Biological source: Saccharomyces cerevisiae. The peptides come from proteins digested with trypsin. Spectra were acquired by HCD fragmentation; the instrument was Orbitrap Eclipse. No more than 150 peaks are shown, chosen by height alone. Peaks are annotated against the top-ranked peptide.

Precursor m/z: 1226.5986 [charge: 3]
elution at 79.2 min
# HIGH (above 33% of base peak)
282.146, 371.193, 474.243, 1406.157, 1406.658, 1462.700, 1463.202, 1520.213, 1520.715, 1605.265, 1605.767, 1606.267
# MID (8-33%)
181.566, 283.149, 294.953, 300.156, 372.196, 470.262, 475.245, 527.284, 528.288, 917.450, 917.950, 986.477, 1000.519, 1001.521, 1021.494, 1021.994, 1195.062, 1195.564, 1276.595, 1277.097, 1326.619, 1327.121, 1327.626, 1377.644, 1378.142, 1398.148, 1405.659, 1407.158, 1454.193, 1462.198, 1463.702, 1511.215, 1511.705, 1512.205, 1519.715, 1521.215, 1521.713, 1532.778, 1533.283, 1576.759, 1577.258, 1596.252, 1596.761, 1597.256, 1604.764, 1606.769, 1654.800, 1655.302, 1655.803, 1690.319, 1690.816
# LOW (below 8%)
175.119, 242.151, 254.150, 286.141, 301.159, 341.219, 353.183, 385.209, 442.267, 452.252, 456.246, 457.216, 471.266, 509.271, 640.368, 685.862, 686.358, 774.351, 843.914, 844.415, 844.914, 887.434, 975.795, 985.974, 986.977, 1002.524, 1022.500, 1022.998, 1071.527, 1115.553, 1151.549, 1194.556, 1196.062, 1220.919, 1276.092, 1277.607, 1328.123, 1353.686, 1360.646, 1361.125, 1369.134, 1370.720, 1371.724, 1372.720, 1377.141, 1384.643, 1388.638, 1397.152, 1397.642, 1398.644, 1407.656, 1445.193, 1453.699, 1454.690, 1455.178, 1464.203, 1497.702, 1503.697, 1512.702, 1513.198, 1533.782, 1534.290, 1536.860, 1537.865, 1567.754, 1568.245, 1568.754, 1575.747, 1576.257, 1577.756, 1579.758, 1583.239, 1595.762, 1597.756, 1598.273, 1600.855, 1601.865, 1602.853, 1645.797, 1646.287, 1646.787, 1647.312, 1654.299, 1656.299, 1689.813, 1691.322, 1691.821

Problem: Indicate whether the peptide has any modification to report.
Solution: Yes, namely acetylation on the N-terminus, acetylation on K2 and carbamidomethylation on C14.

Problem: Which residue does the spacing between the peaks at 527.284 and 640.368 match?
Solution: Spacing 113.084 -> leucine or isoleucine (L/I), residue mass 113.084.

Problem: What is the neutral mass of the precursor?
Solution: With 1.00728 as the proton mass, (m/z − 1.00728) × 3 = 3676.774 Da.

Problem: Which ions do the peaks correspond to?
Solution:
y1	175.119
int. K[Acetyl]A	242.151
b2-H2O	282.146
b2-H2O isotope	283.149
int. GID	286.141
b2	300.156
b2 isotope	301.159
int. K[Acetyl]AV	341.219
b3-H2O	353.183
b3	371.193
b3 isotope	372.196
int. VGID	385.209
a4	442.267
b4-H2O	452.252
y4-NH3	457.216
b4	470.262
b4 isotope	471.266
y4	474.243
y4 isotope	475.245
b5-H2O	509.271
b5	527.284
b5 isotope	528.288
b6	640.368
y12^2+	685.862
y12^2+ isotope	686.358
y7	774.351
y15^2+	843.914
y15^2+ isotope	844.415
y15^2+ 2nd isotope	844.914
y8	887.434
y16^2+	917.450
y16^2+ isotope	917.950
y17^2+	985.974
y17^2+ isotope	986.477
y17^2+ 2nd isotope	986.977
y9	1000.519
y9 isotope	1001.521
y9 2nd isotope	1002.524
y18^2+	1021.494
y18^2+ isotope	1021.994
y18^2+ 2nd isotope	1022.500
y18^2+ 3rd isotope	1022.998
y10	1115.553
y21^2+	1194.556
y21^2+ isotope	1195.062
y21^2+ 2nd isotope	1195.564
y21^2+ 3rd isotope	1196.062
parent-NH3^3+	1220.919
y22^2+	1276.092
y22^2+ isotope	1276.595
y22^2+ 2nd isotope	1277.097
y22^2+ 3rd isotope	1277.607
y23^2+	1326.619
y23^2+ isotope	1327.121
y23^2+ 2nd isotope	1327.626
y23^2+ 3rd isotope	1328.123
y12-NH3	1353.686
y12	1370.720
y12 isotope	1371.724
y12 2nd isotope	1372.720
y24^2+	1377.141
y24^2+ isotope	1377.644
y24^2+ 2nd isotope	1378.142
y25^2+	1405.659
y26^2+	1462.198
y26^2+ isotope	1462.700
y26^2+ 2nd isotope	1463.202
y26^2+ 3rd isotope	1463.702
y27^2+	1519.715
y27^2+ isotope	1520.213
y27^2+ 2nd isotope	1520.715
y27^2+ 3rd isotope	1521.215
y29-H2O^2+	1595.762
y29-NH3^2+	1596.252
y29-NH3^2+ isotope	1596.761
y29-NH3^2+ 2nd isotope	1597.256
y29-NH3^2+ 3rd isotope	1597.756
y29^2+	1604.764
y29^2+ isotope	1605.265
y29^2+ 2nd isotope	1605.767
y29^2+ 3rd isotope	1606.267
y30^2+	1654.299
y30^2+ isotope	1654.800
y30^2+ 2nd isotope	1655.302
y30^2+ 3rd isotope	1655.803
y31^2+	1689.813
y31^2+ isotope	1690.319
y31^2+ 2nd isotope	1690.816
y31^2+ 3rd isotope	1691.322

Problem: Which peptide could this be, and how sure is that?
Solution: [Acetyl]-SK[Acetyl]AVGIDLGTTYSC[Carbamidomethyl]VAHFSNDRVDIIANDQGNR (0.99)

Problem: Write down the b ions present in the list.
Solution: b2, b3, b4, b5 and b6.

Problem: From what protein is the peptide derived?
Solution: Heat shock protein SSA2 (SSA2, P10592), residues 2 to 34.

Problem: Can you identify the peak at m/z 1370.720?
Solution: What appears at m/z 1370.720 is y12, namely the last 12 residues (RVDIIANDQGNR), charge 1+.

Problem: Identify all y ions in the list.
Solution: y1, y4, y7, y8, y9, y10, y12, y15, y16, y17, y18, y21, y22, y23, y24, y25, y26, y27, y29, y30 and y31.